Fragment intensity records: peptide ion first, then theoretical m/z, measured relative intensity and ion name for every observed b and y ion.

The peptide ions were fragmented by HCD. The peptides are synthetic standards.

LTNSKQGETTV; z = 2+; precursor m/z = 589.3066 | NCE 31
118.086 26 y1+
215.139 89 b2+
219.134 100 y2+
320.182 12 y3+
329.182 6 b3+
425.219 1 y8++
429.719 5 b8++
449.224 4 y4+
480.243 7 b9++
482.241 2 y9++
506.246 4 y5+
530.767 4 b10++
532.765 5 y10++
634.304 12 y6+
672.367 16 b6+
762.399 23 y7+
849.431 36 y8+
858.432 30 b8+
959.479 31 b9+
963.474 94 y9+
1060.527 8 b10+
1064.522 29 y10+

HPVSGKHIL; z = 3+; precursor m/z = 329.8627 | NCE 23
132.102 55 y1+
235.119 28 b2+
245.186 21 y2+
303.672 9 b6++
327.700 10 y6++
334.187 15 b3+
372.201 88 b7++
382.245 14 y3+
425.761 100 y8++
428.743 86 b8++
567.361 11 y5+
606.336 29 b6+
654.393 46 y6+
753.462 13 y7+

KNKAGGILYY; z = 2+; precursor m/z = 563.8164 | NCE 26
182.081 26 y1+
243.145 3 b2+
335.206 2 b7++
345.145 82 y2+
371.240 5 b3+
391.748 19 b8++
442.277 4 b4+
458.229 6 y3+
473.279 78 b9++
556.320 3 b6+
669.404 27 b7+
756.393 3 y7+
782.488 100 b8+
884.488 5 y8+
945.552 32 b9+
998.531 20 y9+

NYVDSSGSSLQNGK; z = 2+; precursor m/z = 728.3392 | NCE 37
147.113 11 y1+
204.134 19 y2+
278.114 100 b2+
318.177 58 y3+
377.182 63 b3+
446.236 39 y4+
492.209 2 b4+
559.320 26 y5+
646.352 20 y6+
733.384 14 y7+
790.405 40 y8+
877.437 27 y9+
964.469 36 y10+
1079.496 59 y11+
1178.565 35 y12+

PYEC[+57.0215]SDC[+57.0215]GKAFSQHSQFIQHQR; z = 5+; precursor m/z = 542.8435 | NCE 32
175.119 56 y1+
220.622 19 y3++
261.123 48 b2+
303.178 57 y2+
390.166 28 b3+
394.204 10 y9+++
440.236 100 y3+
522.273 51 y8++
568.295 90 y4+
590.802 59 y9++
600.308 17 y15+++
628.254 20 b16+++
653.652 40 y16+++
677.277 17 b17+++
681.379 40 y5+
691.994 25 y17+++
698.347 48 y11++
721.005 60 y18+++
752.256 22 b6+
771.882 22 y12++
774.348 54 y19+++
807.400 39 y13++
817.362 29 y20+++
828.448 53 y6+
899.958 18 y15++
1043.538 28 y8+

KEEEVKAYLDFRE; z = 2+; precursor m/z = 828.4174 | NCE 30
148.060 1 y1+
258.145 7 b2+
304.162 3 y2+
387.187 6 b3+
451.230 100 y3+
516.230 8 b4+
521.272 3 y8++
566.257 8 y4+
570.806 1 y9++
615.298 16 b5+
635.327 2 y10++
679.341 9 y5+
699.849 11 y11++
743.393 12 b6+
754.891 4 b12++
764.370 16 y12++
814.430 7 b7+
842.404 22 y6+
913.441 39 y7+
977.494 3 b8+
1041.536 30 y8+
1090.578 2 b9+
1140.605 11 y9+
1205.605 15 b10+
1269.647 7 y10+
1398.690 4 y11+
1527.733 1 y12+

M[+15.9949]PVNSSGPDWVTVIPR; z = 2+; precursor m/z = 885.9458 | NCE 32
175.119 18 y1+
245.095 46 b2+
272.172 90 y2+
344.164 57 b3+
385.256 62 y3+
458.207 17 b4+
484.324 14 y4+
541.803 4 y9++
545.239 9 b5+
585.372 58 y5+
684.440 30 y6+
812.428 8 y15++
870.520 55 y7+
1082.599 47 y9+
1139.621 84 y10+
1226.653 56 y11+
1313.685 56 y12+
1427.728 100 y13+
1526.796 16 y14+

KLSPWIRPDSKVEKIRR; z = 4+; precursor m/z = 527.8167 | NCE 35
175.119 30 y1+
222.656 1 y3++
242.186 5 b2+
286.703 13 y4++
329.218 2 b3+
331.220 1 y2+
351.224 2 y5++
400.759 4 y6++
409.910 1 y10+++
441.271 1 b7++
444.304 2 y3+
461.944 1 y11+++
464.806 1 y7++
499.639 2 y12+++
508.322 22 y8++
561.665 4 y13+++
565.836 2 y9++
572.399 2 y4+
590.827 1 b10++
594.016 59 y14+++
612.350 2 b5+
614.362 8 y10++
623.027 100 y15+++
645.383 1 b16+++
660.722 60 y16+++
692.413 1 y11++
701.442 3 y5+
748.955 1 y12++
800.510 1 y6+
832.978 1 b14++
841.994 1 y13++
881.536 1 b7+
890.521 4 y14++
934.037 1 y15++
1180.647 1 b10+

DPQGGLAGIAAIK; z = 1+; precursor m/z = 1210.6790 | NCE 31
147.113 4 y1+
260.197 5 y2+
331.234 6 y3+
402.271 21 y4+
455.188 8 b5+
515.355 9 y5+
568.273 25 b6+
572.377 32 y6+
639.310 27 b7+
643.414 20 y7+
696.331 40 b8+
756.498 7 y8+
809.415 37 b9+
813.519 10 y9+
870.541 19 y10+
880.452 31 b10+
951.489 37 b11+
998.599 5 y11+
1064.573 18 b12+
1095.652 100 y12+

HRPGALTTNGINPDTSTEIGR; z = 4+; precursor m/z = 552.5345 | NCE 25
175.119 2 y1+
232.140 6 y2+
288.161 1 y5++
294.167 8 b2+
316.685 1 b6++
316.839 1 b9+++
331.677 1 y6++
335.846 5 b10+++
345.224 9 y3+
367.209 2 b7++
373.540 1 b11+++
382.201 1 y7++
411.555 2 b12+++
417.733 3 b8++
474.267 12 y4+
474.754 7 b9++
482.248 2 b14+++
488.241 57 y9++
503.265 100 b10++
515.930 7 b15+++
519.279 1 b5+
545.262 16 y10++
559.807 50 b11++
575.315 18 y5+
616.828 96 b12++
621.638 1 b18+++
632.363 3 b6+
659.333 1 b19+++
662.347 21 y6+
722.868 10 b14++
763.394 23 y7+
773.392 3 b15++
816.908 2 b16++
878.421 10 y8+
931.953 1 b18++
948.501 1 b9+
957.482 9 y19++
975.474 31 y9+
1005.522 4 b10+
1089.517 7 y10+
1118.607 1 b11+